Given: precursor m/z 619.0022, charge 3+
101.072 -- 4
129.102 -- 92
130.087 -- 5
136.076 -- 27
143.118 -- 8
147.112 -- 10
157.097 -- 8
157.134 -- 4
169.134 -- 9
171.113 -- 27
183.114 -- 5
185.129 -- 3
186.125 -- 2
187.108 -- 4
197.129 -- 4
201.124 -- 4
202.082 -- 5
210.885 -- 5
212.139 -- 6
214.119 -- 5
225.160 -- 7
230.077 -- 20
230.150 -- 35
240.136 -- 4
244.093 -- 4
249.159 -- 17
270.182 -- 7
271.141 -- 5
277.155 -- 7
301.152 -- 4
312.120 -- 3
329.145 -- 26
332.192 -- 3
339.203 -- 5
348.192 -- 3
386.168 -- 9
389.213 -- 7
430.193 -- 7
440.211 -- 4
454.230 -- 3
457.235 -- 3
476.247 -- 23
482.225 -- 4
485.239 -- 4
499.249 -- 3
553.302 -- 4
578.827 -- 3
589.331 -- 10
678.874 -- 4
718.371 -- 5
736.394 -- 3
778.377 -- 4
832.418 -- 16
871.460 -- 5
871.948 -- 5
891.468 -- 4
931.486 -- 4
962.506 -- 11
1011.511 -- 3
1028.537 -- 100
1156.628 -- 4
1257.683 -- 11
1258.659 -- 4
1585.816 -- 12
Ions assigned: 101.072 (Q immonium); 129.102 (y1-H2O); 130.087 (y1-NH3); 143.118 (a2); 147.112 (y1); 157.097 (GV internal); 169.134 (PV-CO internal); 171.113 (b2); 183.114 (VT-H2O internal); 186.125 (VN-CO internal); 197.129 (PV internal); 201.124 (VT internal); 202.082 (SGG internal); 212.139 (TK-H2O internal); 214.119 (VN internal); 230.077 (ND internal); 230.150 (TK internal); 244.093 (NE internal); 270.182 (b3); 271.141 (GVN internal); 329.145 (VND internal); 332.192 (y3); 386.168 (GVND internal); 389.213 (y4); 430.193 (NDVT internal); 440.211 (PVNE internal); 457.235 (y9-H2O²⁺); 476.247 (y5); 482.225 (b5-NH3); 499.249 (b5); 553.302 (PVNEL internal); 578.827 (y11²⁺); 589.331 (y6); 678.874 (y13²⁺); 718.371 (y7); 736.394 (y14²⁺); 832.418 (y8); 871.460 (y17²⁺); 931.486 (y9); 1011.511 (y10-NH3); 1028.537 (y10); 1156.628 (y11); 1257.683 (y12); 1585.816 (y15)
Sequences that fit:
1) LGVNDVTKPVNELSGGQK: confident, 99%
Modifications: none
Error: +0.0 ppm
Matched intensity: 81%
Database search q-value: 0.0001
Taxon: Bacillus subtilis
Precursor neutral mass: 1853.985 Da

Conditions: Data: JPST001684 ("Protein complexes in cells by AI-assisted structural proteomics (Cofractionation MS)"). The sample was obtained from Bacillus subtilis subsp. subtilis str. 168. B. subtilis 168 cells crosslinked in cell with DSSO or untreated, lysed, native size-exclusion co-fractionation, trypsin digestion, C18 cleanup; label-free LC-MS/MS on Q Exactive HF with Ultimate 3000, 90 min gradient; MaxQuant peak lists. Sample details: strain: 168. Proteins were digested with trypsin.